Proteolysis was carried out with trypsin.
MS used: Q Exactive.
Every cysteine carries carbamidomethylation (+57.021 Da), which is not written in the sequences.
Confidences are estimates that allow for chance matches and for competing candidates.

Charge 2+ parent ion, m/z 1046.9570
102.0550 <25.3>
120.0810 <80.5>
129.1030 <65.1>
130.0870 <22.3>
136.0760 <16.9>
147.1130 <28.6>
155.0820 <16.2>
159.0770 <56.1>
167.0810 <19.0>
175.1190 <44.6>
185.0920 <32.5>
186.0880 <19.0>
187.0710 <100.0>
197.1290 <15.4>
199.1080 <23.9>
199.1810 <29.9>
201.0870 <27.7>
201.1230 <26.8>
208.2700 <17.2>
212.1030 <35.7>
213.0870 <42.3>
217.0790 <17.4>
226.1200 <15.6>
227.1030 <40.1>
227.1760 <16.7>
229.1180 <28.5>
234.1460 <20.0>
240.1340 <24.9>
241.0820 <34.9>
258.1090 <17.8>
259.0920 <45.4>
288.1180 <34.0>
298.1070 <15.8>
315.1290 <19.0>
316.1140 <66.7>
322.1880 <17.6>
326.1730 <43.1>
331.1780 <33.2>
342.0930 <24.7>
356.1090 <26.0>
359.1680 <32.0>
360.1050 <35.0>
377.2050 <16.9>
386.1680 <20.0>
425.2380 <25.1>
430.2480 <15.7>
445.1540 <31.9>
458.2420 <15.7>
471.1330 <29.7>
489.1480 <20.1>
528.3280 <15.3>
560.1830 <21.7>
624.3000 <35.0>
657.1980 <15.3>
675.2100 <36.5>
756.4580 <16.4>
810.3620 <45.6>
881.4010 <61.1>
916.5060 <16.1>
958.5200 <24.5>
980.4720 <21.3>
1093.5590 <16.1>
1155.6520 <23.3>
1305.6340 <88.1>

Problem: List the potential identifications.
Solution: DAEEDDIPDLVAGENFESK
Chance of being right: 0.90

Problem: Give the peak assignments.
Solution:
102.0550,E immonium
120.0810,F immonium
129.1030,y(1)-H2O
130.0870,y(1)-NH3
147.1130,y(1)
159.0770,a(2)
185.0920,internal-PD-CO
187.0710,b(2)
201.0870,internal-AE
201.1230,internal-DI-CO
213.0870,internal-PD
229.1180,internal-DI
234.1460,y(2)
241.0820,internal-EE-H2O
258.1090,internal-AGE
259.0920,internal-EE
288.1180,a(3)
298.1070,b(3)-H2O
316.1140,b(3)
326.1730,internal-DIP
342.0930,internal-EDD-H2O
360.1050,internal-EDD
425.2380,internal-PDLV
445.1540,b(4)
489.1480,internal-EEDD
560.1830,b(5)
624.3000,y(5)
657.1980,b(6)-H2O
675.2100,b(6)
810.3620,y(7)
881.4010,y(8)
980.4720,y(9)
1093.5590,y(10)
1305.6340,y(12)

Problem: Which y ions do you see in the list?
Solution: y1, y2, y5, y7, y8, y9, y10 and y12.

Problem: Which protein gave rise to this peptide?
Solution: Nascent polypeptide-associated complex subunit beta (npc-2, Q7SDU4), residues 132 to 150.

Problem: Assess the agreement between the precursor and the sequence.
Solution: The calculated m/z equals 1046.9633; accordingly, the error equals -6.0 ppm.